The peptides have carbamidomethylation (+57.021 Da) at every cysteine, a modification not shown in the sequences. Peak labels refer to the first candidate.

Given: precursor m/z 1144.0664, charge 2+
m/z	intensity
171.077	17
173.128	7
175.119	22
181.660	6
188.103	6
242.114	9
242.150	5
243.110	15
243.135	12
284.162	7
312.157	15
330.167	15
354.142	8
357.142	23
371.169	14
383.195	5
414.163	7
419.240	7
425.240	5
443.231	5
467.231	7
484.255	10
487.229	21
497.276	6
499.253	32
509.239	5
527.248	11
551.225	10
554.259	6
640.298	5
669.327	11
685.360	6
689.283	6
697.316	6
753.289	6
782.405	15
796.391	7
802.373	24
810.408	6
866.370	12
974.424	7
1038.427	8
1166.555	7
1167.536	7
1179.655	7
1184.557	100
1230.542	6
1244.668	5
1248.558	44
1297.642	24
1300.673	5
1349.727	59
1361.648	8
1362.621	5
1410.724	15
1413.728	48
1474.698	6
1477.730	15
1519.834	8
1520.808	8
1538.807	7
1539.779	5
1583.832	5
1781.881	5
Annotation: 175.12 (y1 +R) | 551.23 (y4 +NM[Oxidation]D) | 753.29 (y6 +SD) | 866.37 (y7 +I) | 1038.43 (y9 +GN[Deamidated]) | 1248.56 (y11 +PL) | 1361.65 (y12 +L) | 1474.70 (y13 +L) | 243.14 (b2 +IE) | 330.17 (b3 +S) | 685.36 (b6 +INQ) | 487.23 (y4-CH4SO) | 802.37 (y7-CH4SO) | 974.42 (y9-CH4SO) | 1184.56 (y11-CH4SO) | 1230.54 (y11-H2O) | 1297.64 (y12-CH4SO) | 1410.72 (y13-CH4SO) | 312.16 (b3-H2O) | 425.24 (b4-H2O) | 796.39 (b7-NH3) | 371.17 (int. NQQ) | 383.20 (int. PLGN[Deamidated]) | 484.26 (int. INQQ)
First choice: IESINQQLLPLGN[Deamidated]ISDNM[Oxidation]DR - 98%
Mods: deamidation on N13 and oxidation on M18; Elemental formula: C95H159N27O36S; Monoisotopic mass: 2286.1162 Da; Matched intensity: 48%; Bond coverage: 11 of 19; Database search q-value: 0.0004; Source protein: Laminin subunit alpha-3 (LAMA3, Q16787); Location: 2353-2372; Organism: Homo sapiens

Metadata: The biological source of the sample is Homo sapiens. The sample: material: decellularized lung tissue. The peptides come from proteins digested with trypsin. Instrument = Orbitrap Fusion Lumos; fragmentation = HCD.